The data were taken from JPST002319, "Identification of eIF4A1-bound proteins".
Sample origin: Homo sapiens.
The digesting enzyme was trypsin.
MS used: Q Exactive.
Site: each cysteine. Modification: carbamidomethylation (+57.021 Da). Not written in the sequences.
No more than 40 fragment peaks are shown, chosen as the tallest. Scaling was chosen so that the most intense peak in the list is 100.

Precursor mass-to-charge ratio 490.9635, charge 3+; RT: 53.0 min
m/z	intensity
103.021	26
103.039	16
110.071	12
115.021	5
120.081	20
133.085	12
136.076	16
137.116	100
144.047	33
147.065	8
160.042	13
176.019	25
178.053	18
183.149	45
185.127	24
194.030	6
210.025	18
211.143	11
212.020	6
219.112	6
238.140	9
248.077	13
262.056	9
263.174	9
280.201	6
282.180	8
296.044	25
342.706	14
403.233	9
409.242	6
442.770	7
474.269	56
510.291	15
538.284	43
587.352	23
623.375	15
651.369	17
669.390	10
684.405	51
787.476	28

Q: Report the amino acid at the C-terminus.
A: Arginine, i.e. R.

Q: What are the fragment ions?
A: 120.081 is imm. F, 185.127 is y1, 263.174 is b2-NH3, 280.201 is b2, 282.180 is internal PIA, 342.706 is y6 2+, 403.233 is y3, 409.242 is b3, 442.770 is b7 2+, 474.269 is y4, 510.291 is a4, 538.284 is b4, 587.352 is y5, 623.375 is a5, 651.369 is b5, 684.405 is y6, 787.476 is b6

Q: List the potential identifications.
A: LR[+10.0083]EELK[+8.0142]PIAFAR[+10.0083] [confident]

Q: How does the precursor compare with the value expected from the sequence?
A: Compared with the calculated m/z (490.9644), the error amounts to -1.8 ppm.

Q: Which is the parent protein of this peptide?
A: Lipoamide acyltransferase component of branched-chain alpha-keto acid dehydrogenase complex, mitochondrial (DBT, P11182), residues 290 to 301.